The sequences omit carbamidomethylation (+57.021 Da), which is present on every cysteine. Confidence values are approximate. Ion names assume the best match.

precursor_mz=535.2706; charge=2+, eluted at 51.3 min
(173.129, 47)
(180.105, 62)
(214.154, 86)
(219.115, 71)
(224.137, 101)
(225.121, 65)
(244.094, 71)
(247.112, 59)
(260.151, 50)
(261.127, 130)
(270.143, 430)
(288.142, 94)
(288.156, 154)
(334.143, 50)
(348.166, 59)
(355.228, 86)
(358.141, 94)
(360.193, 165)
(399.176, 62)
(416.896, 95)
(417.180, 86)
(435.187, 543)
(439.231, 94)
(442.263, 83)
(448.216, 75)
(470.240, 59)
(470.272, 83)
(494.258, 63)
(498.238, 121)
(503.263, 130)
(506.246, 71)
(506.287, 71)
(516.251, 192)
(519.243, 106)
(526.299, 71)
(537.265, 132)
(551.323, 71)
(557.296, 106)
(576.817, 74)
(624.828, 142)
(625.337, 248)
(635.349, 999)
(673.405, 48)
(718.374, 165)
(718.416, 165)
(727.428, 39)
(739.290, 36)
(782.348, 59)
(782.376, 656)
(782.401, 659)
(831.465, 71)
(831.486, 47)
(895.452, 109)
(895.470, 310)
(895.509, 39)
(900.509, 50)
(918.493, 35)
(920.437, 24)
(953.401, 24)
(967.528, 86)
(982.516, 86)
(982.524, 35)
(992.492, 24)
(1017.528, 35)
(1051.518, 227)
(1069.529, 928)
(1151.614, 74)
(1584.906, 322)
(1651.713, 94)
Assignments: 439.23 (y3 +YTR); 635.35 (y5 +VP); 782.38 (y6 +M[+15.9949]); 895.47 (y7 +L); 982.52 (y8 +S); 288.16 (b3 +SSL); 435.19 (b4 +M[+15.9949]); 270.14 (b3-H2O); 417.18 (b4-H2O); 516.25 (b5-H2O); 1069.53 (p); 360.19 (internal-LM[+15.9949]V)
Peptide candidates:
- SSLM[+15.9949]VPYTR (99%)
Modified residues: oxidation on M4 | Calculated mass: 1068.5274 Da | Explained intensity: 46% | Organism: Fasciola hepatica | Observed mass: 1068.527 Da

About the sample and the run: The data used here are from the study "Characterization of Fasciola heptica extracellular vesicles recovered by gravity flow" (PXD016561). Organism(s): Fasciola hepatica. The study characterises the protein cargo of extracellular vesicles released in vitro by adult Fasciola hepatica and isolated by a gravity flow dialysis method, comparing it with vesicles from differential centrifugation, and tests their immunomodulatory effects on murine dendritic cells. The deposited data are a shotgun proteomics identification of the gravity-flow vesicles. The sample: material: extracellular vesicles from excretory-secretory products; time: adult stage, 5 h culture; extract: gravity flow dialysis isolation. Cleavage enzyme: trypsin.